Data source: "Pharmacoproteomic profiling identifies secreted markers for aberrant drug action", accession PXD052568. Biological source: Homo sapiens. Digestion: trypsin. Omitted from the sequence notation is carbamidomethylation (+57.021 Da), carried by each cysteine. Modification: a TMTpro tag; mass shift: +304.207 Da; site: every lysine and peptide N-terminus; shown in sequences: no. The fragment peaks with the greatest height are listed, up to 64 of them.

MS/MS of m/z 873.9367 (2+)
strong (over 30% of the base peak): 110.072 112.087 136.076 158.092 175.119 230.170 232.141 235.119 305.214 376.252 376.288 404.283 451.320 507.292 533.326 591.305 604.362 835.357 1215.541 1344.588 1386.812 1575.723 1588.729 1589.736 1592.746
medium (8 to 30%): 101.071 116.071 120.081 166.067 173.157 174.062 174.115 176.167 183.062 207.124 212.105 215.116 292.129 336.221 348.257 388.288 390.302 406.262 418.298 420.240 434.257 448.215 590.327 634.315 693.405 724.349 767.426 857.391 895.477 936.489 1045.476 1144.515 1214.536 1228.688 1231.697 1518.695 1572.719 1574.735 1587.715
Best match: VEAYQW[+31.9898]SVSEGR
Assignment confidence: highly likely
Modified residues: dioxidation on W6 | Elemental formula: C70[13C]7H116N18[15N]2O26 | Monoisotopic mass: 1745.8545 Da | Mass error: +2.5 ppm | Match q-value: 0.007 | Protein: Phospholipase A-2-activating protein (PLAA, Q9Y263) | Measured neutral mass: 1745.859 Da | Order not fixed by the main ion series: S7-V8, S9-E10
Peaks accounted for: 175.119 [y1+] | 232.141 [y2+] | 448.215 [y4+] | 634.315 [y6+] | 1214.536 [y10+] | 404.283 [b1+] | 533.326 [b2+] | 604.362 [b3+] | 767.426 [b4+] | 895.477 [b5+] | 158.092 [y1-NH3+] | 215.116 [y2-NH3+] | 835.357 [y7-NH3+] | 376.288 [a1+] | 101.071 [immonium Q] | 112.087 [immonium R-NH3] | 136.076 [immonium Y] | 305.214 [whole tag]